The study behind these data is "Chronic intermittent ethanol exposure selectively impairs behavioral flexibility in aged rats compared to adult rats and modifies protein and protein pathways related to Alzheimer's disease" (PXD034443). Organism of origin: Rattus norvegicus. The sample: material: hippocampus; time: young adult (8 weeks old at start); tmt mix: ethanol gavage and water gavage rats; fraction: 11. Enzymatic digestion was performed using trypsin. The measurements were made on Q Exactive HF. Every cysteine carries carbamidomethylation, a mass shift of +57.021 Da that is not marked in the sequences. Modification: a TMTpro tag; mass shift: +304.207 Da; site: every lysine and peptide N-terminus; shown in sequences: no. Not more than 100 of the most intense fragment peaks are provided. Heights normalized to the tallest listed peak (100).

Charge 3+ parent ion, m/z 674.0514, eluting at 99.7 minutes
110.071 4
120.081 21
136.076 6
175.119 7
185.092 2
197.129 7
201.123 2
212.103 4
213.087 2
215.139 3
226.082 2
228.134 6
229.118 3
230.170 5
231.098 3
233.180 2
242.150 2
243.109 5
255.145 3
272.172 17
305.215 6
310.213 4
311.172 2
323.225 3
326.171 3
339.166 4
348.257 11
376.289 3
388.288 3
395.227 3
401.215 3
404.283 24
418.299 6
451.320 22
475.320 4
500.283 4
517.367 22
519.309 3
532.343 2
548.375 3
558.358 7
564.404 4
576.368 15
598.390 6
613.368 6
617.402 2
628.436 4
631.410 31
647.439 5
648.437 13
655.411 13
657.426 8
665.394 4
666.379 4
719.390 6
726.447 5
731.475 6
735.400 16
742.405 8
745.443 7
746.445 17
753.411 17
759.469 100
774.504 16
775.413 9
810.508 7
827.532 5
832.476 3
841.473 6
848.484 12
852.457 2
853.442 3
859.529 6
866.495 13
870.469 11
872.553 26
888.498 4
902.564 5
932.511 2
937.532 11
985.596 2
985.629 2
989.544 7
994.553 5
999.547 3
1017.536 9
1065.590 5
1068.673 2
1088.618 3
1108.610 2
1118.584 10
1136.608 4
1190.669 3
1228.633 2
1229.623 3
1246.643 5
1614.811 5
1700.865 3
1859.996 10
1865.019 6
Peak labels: 120.08 = immonium F | 175.12 = y1 | 255.15 = y2-NH3 | 272.17 = y2 | 305.22 = cleaved tag | 326.17 = int VEP | 401.22 = y3 | 475.32 = b2 | 500.28 = y4 | 548.38 = a3 | 558.36 = b3-H2O | 576.37 = b3 | 613.37 = y5 | 657.43 = b4-H2O | 742.41 = y6 | 774.50 = b5 | 852.46 = y7-H2O | 853.44 = y7-NH3 | 870.47 = y7 | 902.56 = b6 | 985.60 = b7-H2O | 1017.54 = y8 | 1118.58 = y9 | 1228.63 = y10-H2O | 1229.62 = y10-NH3 | 1246.64 = y10
Match: GLTVVQTFQELVEPR (confidence 0.98)
Mods: only the fixed ones; Monoisotopic mass: 2019.1325 Da; Error: -0.1 ppm; Share of listed intensity explained: 24%; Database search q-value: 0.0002; Observed mass: 2019.132 Da; Order not fixed by the main ion series: G1-L2